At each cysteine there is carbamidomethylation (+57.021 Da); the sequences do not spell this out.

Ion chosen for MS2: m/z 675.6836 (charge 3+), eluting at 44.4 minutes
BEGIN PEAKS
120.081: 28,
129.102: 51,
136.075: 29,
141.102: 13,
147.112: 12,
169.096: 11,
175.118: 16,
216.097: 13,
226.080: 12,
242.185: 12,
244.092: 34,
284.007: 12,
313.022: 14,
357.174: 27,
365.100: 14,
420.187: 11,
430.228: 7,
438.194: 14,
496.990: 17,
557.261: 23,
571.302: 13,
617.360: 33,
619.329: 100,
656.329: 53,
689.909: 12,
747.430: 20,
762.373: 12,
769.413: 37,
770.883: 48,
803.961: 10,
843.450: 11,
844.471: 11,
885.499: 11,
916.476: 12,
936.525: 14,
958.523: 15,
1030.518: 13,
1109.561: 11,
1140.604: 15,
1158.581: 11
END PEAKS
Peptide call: NELKPAVDGANFIVNHMR
Conf.: firm
Lower-ranked matches: -
Modifications: none | Formula: C88H141N27O26S | Calculated monoisotopic mass: 2024.0262 Da | Precursor mass error: +1.4 ppm | Matched intensity: 47% | Bond coverage: 10 of 17
Ions assigned: {"y5": 656.329, "y14++": 770.883, "y6": 769.413, "b2": 244.092, "immonium F": 120.081, "b3": 357.174, "y4": 557.261, "y1": 175.118, "a2": 216.097, "y8": 1030.518, "internal PA-CO": 141.102, "internal LK": 242.185, "b2-H2O": 226.080, "y7": 916.476, "y14-NH3++": 762.373, "internal PA": 169.096, "b11": 1109.561, "y10": 1158.581}

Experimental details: Species of origin: Homo sapiens. The peptide ions were fragmented by HCD.